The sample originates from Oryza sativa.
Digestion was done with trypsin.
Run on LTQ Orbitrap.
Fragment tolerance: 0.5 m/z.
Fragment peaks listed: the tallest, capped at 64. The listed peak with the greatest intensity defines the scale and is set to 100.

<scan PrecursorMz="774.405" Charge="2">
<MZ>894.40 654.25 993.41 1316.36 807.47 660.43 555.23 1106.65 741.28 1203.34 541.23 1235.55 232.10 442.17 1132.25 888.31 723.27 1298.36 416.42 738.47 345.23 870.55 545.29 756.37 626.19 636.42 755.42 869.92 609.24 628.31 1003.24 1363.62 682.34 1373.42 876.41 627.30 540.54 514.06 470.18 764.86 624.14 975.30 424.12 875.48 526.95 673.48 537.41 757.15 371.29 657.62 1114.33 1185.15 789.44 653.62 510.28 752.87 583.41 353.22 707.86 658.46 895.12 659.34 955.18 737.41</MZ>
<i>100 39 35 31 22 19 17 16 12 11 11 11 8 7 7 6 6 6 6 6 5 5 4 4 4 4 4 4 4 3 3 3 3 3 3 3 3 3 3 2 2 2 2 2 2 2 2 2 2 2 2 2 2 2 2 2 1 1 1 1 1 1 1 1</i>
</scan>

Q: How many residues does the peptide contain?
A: Number of residues: 15.

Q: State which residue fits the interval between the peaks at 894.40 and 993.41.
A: Between the peaks lies a gap of 99.01, matching valine (V), for which the residue mass is 99.07.

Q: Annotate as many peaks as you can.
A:
232.10,y2
345.23,y3
416.42,y4
545.29,y5
660.43,y6
807.47,y7
894.40,y8
993.41,y9
1106.65,y10
1235.55,y11
1363.62,y13
682.34,y13^2+
442.17,b5
555.23,b6
654.25,b7
741.28,b8
888.31,b9
1203.34,b12
1316.36,b13
876.41,y8-18
424.12,b5-18
537.41,b6-18
636.42,b7-18
723.27,b8-18
870.55,b9-18

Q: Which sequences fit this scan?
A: AIGAELVSFDEAIGR
Certainty: secure, 99%

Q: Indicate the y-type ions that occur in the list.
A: y2, y3, y4, y5, y6, y7, y8, y9, y10, y11 and y13.

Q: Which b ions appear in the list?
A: b5, b6, b7, b8, b9, b12 and b13.

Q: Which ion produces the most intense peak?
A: The m/z 894.40 peak is y8, meaning the last 8 residues (SFDEAIGR), charge 1+.